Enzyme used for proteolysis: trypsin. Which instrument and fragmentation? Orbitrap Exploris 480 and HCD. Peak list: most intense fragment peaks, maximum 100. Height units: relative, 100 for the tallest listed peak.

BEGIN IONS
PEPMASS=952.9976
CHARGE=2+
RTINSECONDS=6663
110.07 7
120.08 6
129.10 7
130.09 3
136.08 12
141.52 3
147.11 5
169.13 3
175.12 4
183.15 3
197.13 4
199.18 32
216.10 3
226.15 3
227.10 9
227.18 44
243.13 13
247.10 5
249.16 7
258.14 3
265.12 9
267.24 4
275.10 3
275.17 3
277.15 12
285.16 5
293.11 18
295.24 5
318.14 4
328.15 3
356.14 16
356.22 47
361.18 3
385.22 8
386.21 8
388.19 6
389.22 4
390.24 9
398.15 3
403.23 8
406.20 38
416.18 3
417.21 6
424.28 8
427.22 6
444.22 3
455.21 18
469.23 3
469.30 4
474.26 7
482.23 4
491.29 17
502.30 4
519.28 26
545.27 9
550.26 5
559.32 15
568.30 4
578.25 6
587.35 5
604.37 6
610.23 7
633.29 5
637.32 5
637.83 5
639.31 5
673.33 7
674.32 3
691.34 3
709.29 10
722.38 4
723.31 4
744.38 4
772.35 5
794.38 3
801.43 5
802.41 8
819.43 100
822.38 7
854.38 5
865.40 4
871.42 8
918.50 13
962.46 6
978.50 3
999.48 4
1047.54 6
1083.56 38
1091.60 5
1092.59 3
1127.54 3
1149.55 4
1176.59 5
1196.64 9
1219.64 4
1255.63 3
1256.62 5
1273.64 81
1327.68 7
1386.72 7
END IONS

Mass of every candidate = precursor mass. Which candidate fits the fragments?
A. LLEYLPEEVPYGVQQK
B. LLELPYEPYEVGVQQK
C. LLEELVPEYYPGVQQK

Answer: A (LLEYLPEEVPYGVQQK). b and y ions with a match: 16 for A, 10 for B and 8 for C.

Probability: 0.90
Assignments: y1 = 147.11; y2 = 275.17; y3 = 403.23; y4 = 502.30; y5 = 559.32; y6 = 722.38; y7 = 819.43; y8 = 918.50; y9 = 1047.54; y10 = 1176.59; y11 = 1273.64; y11^2 = 637.32; y12 = 1386.72; b2 = 227.18; b3 = 356.22; b4 = 519.28; y1-H2O = 129.10; y1-NH3 = 130.09; y2-NH3 = 258.14; y3-H2O = 385.22; y3-NH3 = 386.21; y7-NH3 = 802.41; y11-H2O = 1255.63; a2 = 199.18; a4 = 491.29; internal VP-CO = 169.13; internal VP = 197.13; internal PE = 227.10; internal LE = 243.13; internal YL-CO = 249.16; internal EY-CO = 265.12; internal EY-H2O = 275.10; internal YL = 277.15; internal GVQ = 285.16; internal EY = 293.11; internal PYG = 318.14; internal PEE = 356.14; internal LEY-H2O = 388.19; internal LEY = 406.20; internal VPYG = 417.21; internal PEEV = 455.21; internal LPEE = 469.23; internal PYGVQ = 545.27; internal PYGVQQ = 673.33; imm. Y = 136.08; y11^2 M+1 = 637.83; y11-H2O M+1 = 1256.62